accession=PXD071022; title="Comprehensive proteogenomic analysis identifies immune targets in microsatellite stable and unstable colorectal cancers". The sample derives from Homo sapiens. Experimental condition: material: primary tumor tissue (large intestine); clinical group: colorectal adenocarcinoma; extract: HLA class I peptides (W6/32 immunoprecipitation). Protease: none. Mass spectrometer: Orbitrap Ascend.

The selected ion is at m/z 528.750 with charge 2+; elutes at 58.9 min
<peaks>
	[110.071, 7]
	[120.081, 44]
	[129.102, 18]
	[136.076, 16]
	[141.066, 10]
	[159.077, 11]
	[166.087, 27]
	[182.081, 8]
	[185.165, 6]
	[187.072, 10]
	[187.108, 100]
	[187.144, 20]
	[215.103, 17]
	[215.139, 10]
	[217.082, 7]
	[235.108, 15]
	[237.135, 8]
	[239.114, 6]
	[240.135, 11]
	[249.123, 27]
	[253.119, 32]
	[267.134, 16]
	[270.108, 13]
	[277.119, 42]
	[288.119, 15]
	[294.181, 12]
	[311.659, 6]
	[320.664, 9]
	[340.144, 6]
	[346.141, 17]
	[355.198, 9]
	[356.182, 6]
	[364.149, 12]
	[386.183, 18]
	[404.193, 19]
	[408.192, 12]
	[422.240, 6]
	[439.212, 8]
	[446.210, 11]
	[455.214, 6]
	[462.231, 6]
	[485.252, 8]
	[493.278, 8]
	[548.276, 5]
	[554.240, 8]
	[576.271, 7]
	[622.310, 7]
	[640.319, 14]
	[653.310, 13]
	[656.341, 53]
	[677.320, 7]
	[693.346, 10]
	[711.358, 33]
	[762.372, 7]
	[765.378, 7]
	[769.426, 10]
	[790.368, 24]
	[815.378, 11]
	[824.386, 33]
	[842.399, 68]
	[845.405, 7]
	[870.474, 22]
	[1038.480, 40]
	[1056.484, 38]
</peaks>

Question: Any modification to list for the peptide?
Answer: No modifications to list.

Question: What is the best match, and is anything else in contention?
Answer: DVMAHVHTF, 0.99

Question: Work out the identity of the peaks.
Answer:
166.087  y1
267.134  y2
404.193  y3
640.319  y5
320.664  y5++
711.358  y6
356.182  y6++
842.399  y7
215.103  b2
346.141  b3
554.240  b5
653.310  b6
790.368  b7
446.210  b8++
249.123  y2-H2O
386.183  y3-H2O
485.252  y4-H2O
622.310  y5-H2O
311.659  y5-H2O++
693.346  y6-H2O
824.386  y7-H2O
462.231  y8-H2O++
187.108  a2
762.372  a7
237.135  int HV
239.114  int HT
340.144  int MAH
439.212  int VMAH
110.071  imm. H
120.081  imm. F
Likely co-fragmented peptide: GETIYAQKF (2+, m/z 528.77): b2 187.072, b3 288.119, y2 294.181, y3 422.240, y4 493.278, y5 656.341, y6 769.426, y7 870.474